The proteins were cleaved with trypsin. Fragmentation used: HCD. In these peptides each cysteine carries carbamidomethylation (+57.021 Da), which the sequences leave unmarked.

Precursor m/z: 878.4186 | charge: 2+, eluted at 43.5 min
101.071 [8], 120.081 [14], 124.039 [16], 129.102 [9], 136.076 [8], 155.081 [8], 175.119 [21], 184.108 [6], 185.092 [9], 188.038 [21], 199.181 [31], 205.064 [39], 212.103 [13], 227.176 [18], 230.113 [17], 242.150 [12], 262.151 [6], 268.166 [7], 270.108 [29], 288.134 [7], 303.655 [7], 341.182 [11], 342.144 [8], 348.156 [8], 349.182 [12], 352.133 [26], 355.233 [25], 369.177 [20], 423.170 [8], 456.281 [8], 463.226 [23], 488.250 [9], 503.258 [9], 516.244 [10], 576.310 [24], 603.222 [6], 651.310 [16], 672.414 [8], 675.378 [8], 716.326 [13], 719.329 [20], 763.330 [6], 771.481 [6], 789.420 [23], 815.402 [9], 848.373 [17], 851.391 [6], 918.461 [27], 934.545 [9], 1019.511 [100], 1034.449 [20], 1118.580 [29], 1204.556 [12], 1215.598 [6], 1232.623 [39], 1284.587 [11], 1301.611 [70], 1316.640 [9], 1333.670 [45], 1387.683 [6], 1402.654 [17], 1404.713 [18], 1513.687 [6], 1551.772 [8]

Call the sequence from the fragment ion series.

The precursor, m/z 878.4186 with charge state 2+, has neutral mass 1754.823 Da.

With water plus a proton (19.018) as the starting point, the y ladder from the C-terminus reads:
y1 175.119: +156.101 = R
y2 262.151: +87.032 = S
y3 349.182: +87.031 = S
y4 463.226: +114.044 = N
y5 576.310: +113.084 = L/I
y6 675.378: +99.068 = V
y7 789.420: +114.042 = N
y8 918.461: +129.041 = E
y9 1019.511: +101.050 = T
y10 1118.580: +99.069 = V
y11 1232.623: +114.043 = N
y12 1333.670: +101.047 = T
y13 1404.713: +71.043 = A
y14 1551.772: +147.059 = F
Whole peptide (MH+) minus the last y ion: 204.06 = a gap that could be G + M(+15.99)

b ions read from the N-terminal end; the starting point is a proton (1.007):
b2 205.064: +204.057 = a gap that could be G + M(+15.99)
b3 352.133: +147.069 = F
b4 423.170: +71.037 = A

From these steps alone: (204.057 Da)FATNVTENVLNSSR. I and L are not distinguished.

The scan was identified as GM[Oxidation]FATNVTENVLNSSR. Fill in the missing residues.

204.057: GM[Oxidation], 204.057 by calculation
Peptide mass: 1754.826 Da (calculated).

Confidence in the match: 99%
Interpreted peaks: 1019.511 -> y9 | 1333.670 -> y12 | 205.064 -> b2 | 1232.623 -> y11 | 1118.580 -> y10 | 918.461 -> y8 | 352.133 -> b3 | 576.310 -> y5 | 463.226 -> y4 | 789.420 -> y7 | 175.119 -> y1 | 1404.713 -> y13 | 120.081 -> immonium F | 349.182 -> y3 | 1316.640 -> y12-NH3 | 675.378 -> y6 | 423.170 -> b4 | 1551.772 -> y14 | 288.134 -> b3-CH4SO | 1387.683 -> y13-NH3 | 262.151 -> y2 | 1215.598 -> y11-NH3
Apparently also in the isolation window: IIQTPGLWESENQNK/2 at m/z 878.95, with 227.176 -> b2 | 355.233 -> b3 | 456.281 -> b4 | 503.258 -> y4 | 719.329 -> y6 | 848.373 -> y7 | 1034.449 -> y8 | 1204.556 -> y10 | 1301.611 -> y11 | 1402.654 -> y12